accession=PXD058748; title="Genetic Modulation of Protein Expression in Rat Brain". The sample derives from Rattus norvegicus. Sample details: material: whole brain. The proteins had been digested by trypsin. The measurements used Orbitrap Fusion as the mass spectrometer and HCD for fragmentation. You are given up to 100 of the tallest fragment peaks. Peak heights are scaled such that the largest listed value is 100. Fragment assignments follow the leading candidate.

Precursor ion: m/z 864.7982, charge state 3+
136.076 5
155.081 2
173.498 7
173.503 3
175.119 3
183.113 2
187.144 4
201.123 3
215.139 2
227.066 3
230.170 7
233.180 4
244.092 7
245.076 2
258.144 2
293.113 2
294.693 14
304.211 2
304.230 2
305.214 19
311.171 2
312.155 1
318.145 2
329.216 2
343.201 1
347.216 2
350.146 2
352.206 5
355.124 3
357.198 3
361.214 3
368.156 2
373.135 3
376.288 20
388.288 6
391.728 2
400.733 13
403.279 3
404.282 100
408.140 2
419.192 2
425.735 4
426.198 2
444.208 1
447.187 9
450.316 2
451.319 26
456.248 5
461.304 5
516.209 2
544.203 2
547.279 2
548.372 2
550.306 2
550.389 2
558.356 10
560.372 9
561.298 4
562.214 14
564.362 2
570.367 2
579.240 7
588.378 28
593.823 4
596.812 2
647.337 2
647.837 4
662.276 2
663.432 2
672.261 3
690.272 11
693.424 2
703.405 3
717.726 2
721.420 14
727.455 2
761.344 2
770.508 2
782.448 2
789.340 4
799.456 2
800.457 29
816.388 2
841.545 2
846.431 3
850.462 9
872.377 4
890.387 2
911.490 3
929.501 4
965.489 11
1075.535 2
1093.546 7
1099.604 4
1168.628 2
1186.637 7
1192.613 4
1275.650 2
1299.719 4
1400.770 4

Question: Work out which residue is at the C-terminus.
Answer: That is lysine (K).

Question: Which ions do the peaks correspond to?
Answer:
ion	m/z
immonium Y	136.08
internal PG	155.08
internal VT-H2O	183.11
internal TI-CO	187.14
internal VT	201.12
internal TI	215.14
internal ED-H2O	227.07
internal DQ	244.09
internal ED	245.08
internal ISG	258.14
internal YE	293.11
y2^2	294.69
whole tag	305.21
internal PGY	318.15
y3-H2O^2	343.20
internal PDH	350.15
y3^2	352.21
internal EDQ-H2O	355.12
internal EDQ	373.14
a1	376.29
y4-H2O^2	391.73
y4^2	400.73
b1	404.28
internal YED	408.14
internal DQVT	444.21
internal PGYE	447.19
y1	451.32
y5-H2O^2	456.25
y7^2	550.31
b3	558.36
internal PGYED	562.21
y2-H2O	570.37
y2	588.38
y8^2	593.82
internal PGYEDQ	690.27
a4	693.42
y3	703.41
b4	721.42
y4-H2O	782.45
y4	800.46
b5	850.46
y5-H2O	911.49
y5	929.50
b6	965.49
b7-H2O	1075.54
b7	1093.55
y7	1099.60
y8-H2O	1168.63
y8	1186.64
b8	1192.61
b9-H2O	1275.65
y9	1299.72
y10	1400.77

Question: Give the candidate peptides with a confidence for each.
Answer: (tmtpro)-VPGYEDQVTISGLEPDHK(tmtpro) - confident

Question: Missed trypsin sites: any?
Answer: It has none.

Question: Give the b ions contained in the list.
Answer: b1, b3, b4, b5, b6, b7 and b8.

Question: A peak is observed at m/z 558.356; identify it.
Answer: m/z: 558.356 | Ion: b3 | Description: the first 3 residues (VPG), charge 1+